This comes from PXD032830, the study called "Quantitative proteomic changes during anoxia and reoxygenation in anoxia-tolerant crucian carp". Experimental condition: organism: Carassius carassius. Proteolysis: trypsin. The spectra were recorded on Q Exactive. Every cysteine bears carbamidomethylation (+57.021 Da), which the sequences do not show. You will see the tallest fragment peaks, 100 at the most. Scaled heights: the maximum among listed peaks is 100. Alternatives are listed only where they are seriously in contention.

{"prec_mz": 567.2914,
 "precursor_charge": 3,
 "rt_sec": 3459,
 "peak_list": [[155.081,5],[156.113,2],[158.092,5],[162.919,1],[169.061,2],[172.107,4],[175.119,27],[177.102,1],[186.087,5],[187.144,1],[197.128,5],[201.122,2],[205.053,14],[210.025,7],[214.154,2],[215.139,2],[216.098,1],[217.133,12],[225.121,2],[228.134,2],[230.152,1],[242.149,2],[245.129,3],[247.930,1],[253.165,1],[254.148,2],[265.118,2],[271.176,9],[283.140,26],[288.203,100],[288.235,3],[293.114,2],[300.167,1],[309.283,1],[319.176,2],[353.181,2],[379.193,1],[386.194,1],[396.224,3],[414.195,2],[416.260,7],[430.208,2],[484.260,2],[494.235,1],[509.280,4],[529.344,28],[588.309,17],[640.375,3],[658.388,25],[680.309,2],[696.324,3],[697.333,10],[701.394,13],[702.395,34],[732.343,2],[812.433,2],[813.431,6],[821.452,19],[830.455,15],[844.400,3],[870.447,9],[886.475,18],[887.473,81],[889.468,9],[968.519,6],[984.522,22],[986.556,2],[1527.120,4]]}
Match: TKTENTGFYELQIR
Assignment confidence: high
Could also be: n/a
Modifications: none
Elemental formula: C75H118N20O25
Matched intensity: 37%
Backbone bonds with an ion: 8 of 13
Observed mass: 1698.852 Da
Stretches of unproven order: T1-K2, T3-G7
Interpreted peaks: y2 (288.203), y4 (529.344), y1 (175.119), y5 (658.388), y6 (821.452), y2-NH3 (271.176), y3 (416.260), y7 (968.519), y1-NH3 (158.092), y5-H2O (640.375), b2 (230.152)
Probably mixed in: FPGQLNADLR (2+, m/z 565.80): b2 (245.129), b4 (430.208), y5 (588.309), y6 (701.394), y8 (886.475)